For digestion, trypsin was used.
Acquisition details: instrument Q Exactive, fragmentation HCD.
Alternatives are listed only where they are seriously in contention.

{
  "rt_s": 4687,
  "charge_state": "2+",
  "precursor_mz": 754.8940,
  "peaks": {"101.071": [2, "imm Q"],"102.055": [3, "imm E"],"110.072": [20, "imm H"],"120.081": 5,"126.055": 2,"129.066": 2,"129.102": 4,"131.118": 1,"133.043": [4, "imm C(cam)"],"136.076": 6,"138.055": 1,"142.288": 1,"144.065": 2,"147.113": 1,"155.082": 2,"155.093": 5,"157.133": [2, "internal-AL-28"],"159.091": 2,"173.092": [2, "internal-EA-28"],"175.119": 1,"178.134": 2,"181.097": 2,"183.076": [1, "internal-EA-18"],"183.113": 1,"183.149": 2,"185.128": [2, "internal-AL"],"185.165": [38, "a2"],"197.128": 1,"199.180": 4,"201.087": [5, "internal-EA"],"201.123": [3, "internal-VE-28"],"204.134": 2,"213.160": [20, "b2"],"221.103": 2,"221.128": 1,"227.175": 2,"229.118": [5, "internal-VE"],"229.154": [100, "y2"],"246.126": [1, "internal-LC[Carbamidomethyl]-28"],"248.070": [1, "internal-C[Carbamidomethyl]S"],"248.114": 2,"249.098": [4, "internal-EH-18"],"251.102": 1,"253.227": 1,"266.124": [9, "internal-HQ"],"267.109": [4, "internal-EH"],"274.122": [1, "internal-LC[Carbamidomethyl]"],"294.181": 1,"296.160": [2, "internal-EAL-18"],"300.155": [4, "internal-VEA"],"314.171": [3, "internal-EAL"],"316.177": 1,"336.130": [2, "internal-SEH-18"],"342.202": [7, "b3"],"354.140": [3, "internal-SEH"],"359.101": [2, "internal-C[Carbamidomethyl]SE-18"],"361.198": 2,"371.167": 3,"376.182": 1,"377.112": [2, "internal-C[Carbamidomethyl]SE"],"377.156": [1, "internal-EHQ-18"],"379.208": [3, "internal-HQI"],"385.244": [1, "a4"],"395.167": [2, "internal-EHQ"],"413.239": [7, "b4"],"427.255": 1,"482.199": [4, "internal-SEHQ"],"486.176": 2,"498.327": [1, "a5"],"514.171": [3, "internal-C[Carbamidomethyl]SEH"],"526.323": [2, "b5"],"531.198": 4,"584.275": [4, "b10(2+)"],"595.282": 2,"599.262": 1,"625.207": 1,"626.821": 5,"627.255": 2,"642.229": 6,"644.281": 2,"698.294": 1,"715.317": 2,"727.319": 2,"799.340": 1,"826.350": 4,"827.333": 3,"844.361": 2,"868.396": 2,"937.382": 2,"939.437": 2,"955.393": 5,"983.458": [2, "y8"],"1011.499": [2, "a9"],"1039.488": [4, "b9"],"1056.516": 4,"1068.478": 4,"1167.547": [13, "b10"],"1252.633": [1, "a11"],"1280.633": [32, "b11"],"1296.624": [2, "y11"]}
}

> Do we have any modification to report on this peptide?
Yes, the peptide bears carbamidomethylation on C6.

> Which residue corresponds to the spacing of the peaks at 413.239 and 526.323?
The observed gap, 113.084, agrees with the residue mass of leucine or isoleucine (L/I), 113.084.

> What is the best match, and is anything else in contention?
LVEALC[Carbamidomethyl]SEHQIPL - very high, 98%

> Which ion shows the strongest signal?
m/z 229.154 is y2: the last 2 residues (PL), charge 1+.